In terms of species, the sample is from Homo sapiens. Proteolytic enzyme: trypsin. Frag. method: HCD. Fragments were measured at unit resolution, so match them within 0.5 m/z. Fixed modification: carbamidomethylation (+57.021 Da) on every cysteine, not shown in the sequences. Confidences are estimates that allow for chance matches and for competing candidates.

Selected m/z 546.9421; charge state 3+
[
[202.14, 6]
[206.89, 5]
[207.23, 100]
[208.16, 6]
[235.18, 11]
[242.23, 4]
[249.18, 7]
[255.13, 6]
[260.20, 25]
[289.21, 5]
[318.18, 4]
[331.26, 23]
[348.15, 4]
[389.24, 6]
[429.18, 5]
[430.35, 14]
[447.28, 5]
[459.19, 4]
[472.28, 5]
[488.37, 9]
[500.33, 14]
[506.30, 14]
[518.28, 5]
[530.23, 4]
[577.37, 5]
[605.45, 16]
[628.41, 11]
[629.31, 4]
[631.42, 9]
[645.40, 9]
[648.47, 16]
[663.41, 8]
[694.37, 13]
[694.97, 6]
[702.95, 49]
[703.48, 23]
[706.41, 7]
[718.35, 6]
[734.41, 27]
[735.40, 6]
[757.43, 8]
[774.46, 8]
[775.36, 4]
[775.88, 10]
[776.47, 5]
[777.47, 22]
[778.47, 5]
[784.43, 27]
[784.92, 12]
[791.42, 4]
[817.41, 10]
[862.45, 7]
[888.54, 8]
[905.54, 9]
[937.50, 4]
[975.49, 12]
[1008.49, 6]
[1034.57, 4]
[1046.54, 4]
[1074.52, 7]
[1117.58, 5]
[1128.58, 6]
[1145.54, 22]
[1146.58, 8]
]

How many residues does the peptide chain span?
A total of 13 residues.

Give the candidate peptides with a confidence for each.
* AYDRVEQEW(diox)VAIK | 90%

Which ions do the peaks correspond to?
{"207.23": "a2", "235.18": "b2", "242.23": "y2-H2O", "260.20": "y2", "331.26": "y3", "389.24": "y6(2+)", "430.35": "y4", "488.37": "b4-H2O", "506.30": "b4", "577.37": "a5", "605.45": "b5 or b9(2+)", "631.42": "y5-NH3", "645.40": "y10(2+)", "648.47": "y5", "702.95": "y11(2+)", "734.41": "b6", "735.40": "b6 isotope", "777.47": "y6", "778.47": "y6 isotope", "784.43": "y12(2+)", "862.45": "b7", "888.54": "y7-NH3", "905.54": "y7", "1034.57": "y8"}